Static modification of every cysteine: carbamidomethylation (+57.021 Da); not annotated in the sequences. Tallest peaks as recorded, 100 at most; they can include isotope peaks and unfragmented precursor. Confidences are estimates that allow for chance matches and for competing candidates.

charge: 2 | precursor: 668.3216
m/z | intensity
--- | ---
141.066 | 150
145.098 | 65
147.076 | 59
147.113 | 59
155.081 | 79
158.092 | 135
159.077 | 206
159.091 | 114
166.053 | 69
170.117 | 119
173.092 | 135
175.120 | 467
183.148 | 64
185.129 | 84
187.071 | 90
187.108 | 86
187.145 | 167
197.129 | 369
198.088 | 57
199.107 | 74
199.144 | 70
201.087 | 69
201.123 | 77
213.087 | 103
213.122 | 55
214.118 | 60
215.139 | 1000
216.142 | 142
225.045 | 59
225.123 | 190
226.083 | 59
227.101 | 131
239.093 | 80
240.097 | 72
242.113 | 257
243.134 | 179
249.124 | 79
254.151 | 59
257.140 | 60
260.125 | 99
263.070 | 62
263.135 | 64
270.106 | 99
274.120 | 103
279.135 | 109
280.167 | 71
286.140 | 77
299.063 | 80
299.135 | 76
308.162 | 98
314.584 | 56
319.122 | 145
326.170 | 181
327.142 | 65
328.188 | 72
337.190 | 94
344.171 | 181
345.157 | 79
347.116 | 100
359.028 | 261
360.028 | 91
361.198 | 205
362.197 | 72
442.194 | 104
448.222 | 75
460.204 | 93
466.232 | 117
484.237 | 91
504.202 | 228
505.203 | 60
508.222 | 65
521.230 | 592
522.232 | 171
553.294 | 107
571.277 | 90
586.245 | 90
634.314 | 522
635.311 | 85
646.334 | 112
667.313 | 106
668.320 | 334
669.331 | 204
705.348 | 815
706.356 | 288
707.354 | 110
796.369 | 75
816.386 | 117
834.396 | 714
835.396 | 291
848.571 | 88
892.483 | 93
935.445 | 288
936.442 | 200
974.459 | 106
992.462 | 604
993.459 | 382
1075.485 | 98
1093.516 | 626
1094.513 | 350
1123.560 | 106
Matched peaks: 175.120 -> y1; 361.198 -> y2; 521.230 -> y3; 634.314 -> y4; 705.348 -> y5; 834.396 -> y6; 935.445 -> y7; 992.462 -> y8; 1093.516 -> y9; 243.134 -> b2; 158.092 -> y1-NH3; 344.171 -> y2-NH3; 504.202 -> y3-NH3; 816.386 -> y6-H2O; 974.459 -> y8-H2O; 225.123 -> b2-H2O; 326.170 -> b3-H2O; 484.237 -> b5-H2O; 215.139 -> a2; 668.320 -> p^2; 141.066 -> int. TG-H2O; 159.077 -> int. TG; 173.092 -> int. EA-CO; 185.129 -> int. AI; 201.087 -> int. EA; 242.113 -> int. TGT-H2O; 260.125 -> int. TGT; 274.120 -> int. IC; 319.122 -> int. CW-CO; 345.157 -> int. AIC; 347.116 -> int. CW; 460.204 -> int. ICW; 159.091 -> imm. W; 216.142 -> a2+i; 505.203 -> y3-NH3+i; 522.232 -> y3+i; 635.311 -> y4+i; 706.356 -> y5+i; 707.354 -> y5+2i; 835.396 -> y6+i; 936.442 -> y7+i; 993.459 -> y8+i; 1094.513 -> y9+i
Leading candidate: ELTGTEAICWR
Chance of being right: 99%
Lower-ranked matches: none found
Calculated monoisotopic mass: 1334.6289 Da; Backbone bonds with an ion: 9 of 10; Source protein: T-complex protein 1 subunit delta (MMYC01_202594, A0A175WAP0); Protein positions: 435-445; Taxon: Madurella mycetomatis; Precursor neutral mass: 1334.629 Da; Stretches of unproven order: E1-L2

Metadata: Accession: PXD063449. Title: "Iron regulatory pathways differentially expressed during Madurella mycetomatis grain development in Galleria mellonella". Sample: Madurella mycetomatis. Sample conditions: strain: MM55; material: mycelia; treatment: iron limitation; time: 7 days; medium: iron-deplete yeast nitrogen base with glucose and glutamine, pH 6.5; extract: SDS lysate, FASP tryptic digest. Proteins were digested with trypsin. Fragmentation: HCD; instrument: Q Exactive.